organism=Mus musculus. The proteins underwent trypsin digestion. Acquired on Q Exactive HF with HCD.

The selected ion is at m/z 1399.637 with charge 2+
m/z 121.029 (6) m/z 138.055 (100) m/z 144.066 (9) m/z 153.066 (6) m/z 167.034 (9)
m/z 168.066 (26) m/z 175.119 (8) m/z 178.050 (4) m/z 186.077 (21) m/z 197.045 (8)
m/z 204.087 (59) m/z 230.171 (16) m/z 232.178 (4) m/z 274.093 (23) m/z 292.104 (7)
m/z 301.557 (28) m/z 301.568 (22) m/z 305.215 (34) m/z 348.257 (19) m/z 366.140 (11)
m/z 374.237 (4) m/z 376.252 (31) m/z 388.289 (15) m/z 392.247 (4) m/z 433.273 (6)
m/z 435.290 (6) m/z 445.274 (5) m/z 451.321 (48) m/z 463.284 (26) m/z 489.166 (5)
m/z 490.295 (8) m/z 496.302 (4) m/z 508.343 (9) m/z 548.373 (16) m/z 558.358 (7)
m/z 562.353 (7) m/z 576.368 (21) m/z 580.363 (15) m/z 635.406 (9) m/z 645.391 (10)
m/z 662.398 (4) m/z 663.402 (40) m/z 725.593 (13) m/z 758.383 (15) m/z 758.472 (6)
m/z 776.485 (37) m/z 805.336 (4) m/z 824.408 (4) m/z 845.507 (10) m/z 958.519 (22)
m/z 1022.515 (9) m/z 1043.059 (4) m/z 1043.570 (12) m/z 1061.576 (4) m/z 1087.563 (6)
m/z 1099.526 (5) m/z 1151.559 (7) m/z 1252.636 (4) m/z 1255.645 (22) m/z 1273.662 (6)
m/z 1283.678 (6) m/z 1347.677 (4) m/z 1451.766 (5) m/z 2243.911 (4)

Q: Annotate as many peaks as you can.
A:
451.32 → y1
663.40 → b4
776.49 → y4
305.22 → intact tag
376.25 → b1
463.28 → b2
958.52 → b7-CH4SO
576.37 → b3
348.26 → a1
548.37 → a3
580.36 → y2
645.39 → b4-H2O
845.51 → y5-H3PO4
635.41 → a4
1022.52 → b7
558.36 → b3-H2O
562.35 → y2-H2O
1151.56 → b8
758.47 → y4-H2O
1087.56 → b8-CH4SO
435.29 → a2
1283.68 → b10-CH4SO
445.27 → b2-H2O
489.17 → internal PM[Oxidation]DE
1347.68 → b10

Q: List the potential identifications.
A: [TMTpro]-ASLSPM[Oxidation]DEPVPDS[Phospho]ES[Phospho]PVEK[TMTpro] [almost certain]

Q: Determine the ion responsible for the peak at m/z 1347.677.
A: m/z 1347.677: b10, the first 10 residues (ASLSPMDEPV), charge 1+.

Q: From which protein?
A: Microtubule-associated protein 1B (Map1b, P14873), residues 1370 to 1388.

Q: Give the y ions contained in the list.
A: y1, y2 and y4.